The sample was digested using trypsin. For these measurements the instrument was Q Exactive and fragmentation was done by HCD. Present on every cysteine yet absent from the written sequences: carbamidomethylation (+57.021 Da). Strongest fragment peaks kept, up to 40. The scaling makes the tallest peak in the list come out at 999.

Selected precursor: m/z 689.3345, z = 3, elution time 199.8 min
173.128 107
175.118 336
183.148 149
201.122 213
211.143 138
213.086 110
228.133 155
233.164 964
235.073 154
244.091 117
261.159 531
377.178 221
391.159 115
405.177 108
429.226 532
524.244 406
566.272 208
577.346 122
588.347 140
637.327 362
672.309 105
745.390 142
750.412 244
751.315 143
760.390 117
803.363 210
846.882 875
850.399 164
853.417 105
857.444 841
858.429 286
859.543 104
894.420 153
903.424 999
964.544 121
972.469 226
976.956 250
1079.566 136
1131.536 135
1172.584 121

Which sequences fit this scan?
  LFISCNDHDTLLLFSDR - 99%

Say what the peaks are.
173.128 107 internal IS-CO
175.118 336 y1
183.148 149 none
201.122 213 internal IS
211.143 138 none
213.086 110 none
228.133 155 none
233.164 964 a2
235.073 154 none
244.091 117 none
261.159 531 b2
377.178 221 y3
391.159 115 none
405.177 108 none
429.226 532 none
524.244 406 y4
566.272 208 none
577.346 122 none
588.347 140 none
637.327 362 y5
672.309 105 none
745.390 142 none
750.412 244 y6
751.315 143 none
760.390 117 none
803.363 210 y13 2+
846.882 875 y14 2+
850.399 164 none
853.417 105 none
857.444 841 none
858.429 286 none
859.543 104 none
894.420 153 y15-H2O 2+
903.424 999 y15 2+
964.544 121 y8
972.469 226 none
976.956 250 y16 2+
1079.566 136 y9
1131.536 135 none
1172.584 121 none